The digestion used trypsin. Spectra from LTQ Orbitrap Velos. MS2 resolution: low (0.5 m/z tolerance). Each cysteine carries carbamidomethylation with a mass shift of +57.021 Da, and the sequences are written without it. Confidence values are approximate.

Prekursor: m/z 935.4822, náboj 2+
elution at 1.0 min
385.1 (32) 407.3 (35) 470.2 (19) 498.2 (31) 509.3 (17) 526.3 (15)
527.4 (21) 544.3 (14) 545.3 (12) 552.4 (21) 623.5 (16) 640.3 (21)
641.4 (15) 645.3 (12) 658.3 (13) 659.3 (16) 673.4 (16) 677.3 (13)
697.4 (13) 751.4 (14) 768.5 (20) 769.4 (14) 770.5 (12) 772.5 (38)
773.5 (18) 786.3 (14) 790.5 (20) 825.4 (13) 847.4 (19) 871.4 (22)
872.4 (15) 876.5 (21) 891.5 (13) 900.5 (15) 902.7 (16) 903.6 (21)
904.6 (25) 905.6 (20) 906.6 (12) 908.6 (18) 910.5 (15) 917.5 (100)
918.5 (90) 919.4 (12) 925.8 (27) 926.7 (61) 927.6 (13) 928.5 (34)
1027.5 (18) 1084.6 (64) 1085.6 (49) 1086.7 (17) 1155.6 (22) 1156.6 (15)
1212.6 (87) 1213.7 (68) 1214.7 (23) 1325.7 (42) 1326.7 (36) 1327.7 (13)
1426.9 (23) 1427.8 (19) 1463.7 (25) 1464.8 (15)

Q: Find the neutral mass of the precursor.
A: 1868.950 Da, which is the difference m/z − 1.00728 multiplied by 2.

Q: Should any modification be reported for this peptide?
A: No reportable modification.

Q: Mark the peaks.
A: 1212.6 -> y12, 1213.7 -> y12 iso1, 1084.6 -> y10, 926.7 -> precursor-H2O²⁺, 1085.6 -> y10 iso1, 1325.7 -> y13, 772.5 -> y6, 407.3 -> y3, 928.5 -> y8, 1463.7 -> b15, 1426.9 -> y14, 871.4 -> y7, 1155.6 -> y11, 640.3 -> b6-H2O, 1427.8 -> y14 iso1, 773.5 -> y6 iso1, 1027.5 -> y9, 673.4 -> y5, 526.3 -> y4-H2O, 1156.6 -> y11 iso1, 872.4 -> y7 iso1, 1464.8 -> b15 iso1, 544.3 -> y4, 786.3 -> b8, 658.3 -> b6, 825.4 -> b9-H2O, 697.4 -> b7-H2O

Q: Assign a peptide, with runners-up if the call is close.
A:
1. ESNLTLGAGVGVVEHPYK - 99%